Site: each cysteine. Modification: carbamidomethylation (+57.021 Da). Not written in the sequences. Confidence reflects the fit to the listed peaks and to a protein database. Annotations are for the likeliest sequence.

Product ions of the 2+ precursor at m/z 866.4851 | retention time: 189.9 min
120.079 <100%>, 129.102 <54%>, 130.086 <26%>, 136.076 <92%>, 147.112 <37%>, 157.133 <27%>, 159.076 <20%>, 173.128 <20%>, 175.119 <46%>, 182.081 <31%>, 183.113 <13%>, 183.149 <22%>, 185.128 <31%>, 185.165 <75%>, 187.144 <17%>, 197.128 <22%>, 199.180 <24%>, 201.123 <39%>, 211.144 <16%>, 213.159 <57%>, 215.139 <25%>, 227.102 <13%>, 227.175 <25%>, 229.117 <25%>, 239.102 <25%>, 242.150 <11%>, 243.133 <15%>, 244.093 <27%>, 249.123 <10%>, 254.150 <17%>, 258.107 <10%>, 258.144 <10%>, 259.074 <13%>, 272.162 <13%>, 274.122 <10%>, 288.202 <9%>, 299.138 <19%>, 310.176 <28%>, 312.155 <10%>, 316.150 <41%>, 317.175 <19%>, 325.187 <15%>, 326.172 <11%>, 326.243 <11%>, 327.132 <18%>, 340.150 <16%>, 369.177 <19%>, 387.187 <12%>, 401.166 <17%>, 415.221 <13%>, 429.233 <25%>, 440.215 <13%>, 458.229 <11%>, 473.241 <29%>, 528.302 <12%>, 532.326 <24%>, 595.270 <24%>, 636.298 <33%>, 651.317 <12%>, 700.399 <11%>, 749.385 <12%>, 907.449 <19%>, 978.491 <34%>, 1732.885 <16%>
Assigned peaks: y1-H2O = 129.102; y1-NH3 = 130.086; immonium Y = 136.076; y1 = 147.112; a2 = 185.165; b2 = 213.159; internal IAG = 242.150; internal GTI-H2O = 254.150; internal GTI = 272.162; y2 = 310.176; internal LSD = 316.150; b3 = 326.243; internal ILSD = 429.233; internal IYY = 440.215; y3 = 473.241; b5 = 528.302; y4 = 636.298; y5 = 749.385; y7 = 907.449; y8 = 978.491
Peptide call: VILSDLIAGTIYYYK
Match confidence: 99%
Could also be: none
Modified residues: none; Calculated mass: 1730.9495 Da; Intensity explained: 41%; Bond coverage: 10 of 14; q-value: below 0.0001; From protein: Purple acid phosphatase (A0A3Q0KN95); Protein positions: 92-106; Taxon: Schistosoma mansoni; Precursor neutral mass: 1730.956 Da

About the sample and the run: The sample was prepared from Schistosoma mansoni. Sample conditions: material: male head; time: adult, 45 days after mouse infection; sex: male. The peptides result from digestion with trypsin.